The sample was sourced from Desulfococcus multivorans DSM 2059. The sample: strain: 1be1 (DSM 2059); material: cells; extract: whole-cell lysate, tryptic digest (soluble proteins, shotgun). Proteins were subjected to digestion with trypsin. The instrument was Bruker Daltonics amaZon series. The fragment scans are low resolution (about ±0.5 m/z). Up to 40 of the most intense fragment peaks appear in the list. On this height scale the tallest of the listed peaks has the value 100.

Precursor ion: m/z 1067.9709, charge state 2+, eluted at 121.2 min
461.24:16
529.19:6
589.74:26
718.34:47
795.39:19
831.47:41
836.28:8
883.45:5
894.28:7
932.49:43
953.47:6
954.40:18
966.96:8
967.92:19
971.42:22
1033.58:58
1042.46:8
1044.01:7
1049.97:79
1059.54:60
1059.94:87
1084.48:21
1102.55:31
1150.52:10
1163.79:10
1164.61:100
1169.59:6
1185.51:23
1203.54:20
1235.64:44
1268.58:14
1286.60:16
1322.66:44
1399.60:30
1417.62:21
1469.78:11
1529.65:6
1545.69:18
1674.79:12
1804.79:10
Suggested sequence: TTFDNSFSAMTTLQEQGEK (prob. 0.99)
Modified residues: none; Formula: C90H139N23O35S; Intensity explained: 74%; Cleavages seen: 12 of 18; Protein match: Phasin (dsmv_3713, S7U7B6); Taxon: Desulfococcus multivorans; Precursor neutral mass: 2133.927 Da
What each peak is:
461.24 y4
718.34 y6
831.47 y7
932.49 y8
1033.58 y9
1164.61 y10
1235.64 y11
1322.66 y12
1469.78 y13
836.28 y15²⁺
966.96 y17²⁺
971.42 b9
1102.55 b10
1203.54 b11
1417.62 b13
1545.69 b14
1674.79 b15
795.39 b7-H2O
883.45 b8-NH3
953.47 b9-H2O
954.40 b9-NH3
1084.48 b10-H2O
1185.51 b11-H2O
1286.60 b12-H2O
1399.60 b13-H2O
1059.94 precursor-NH3²⁺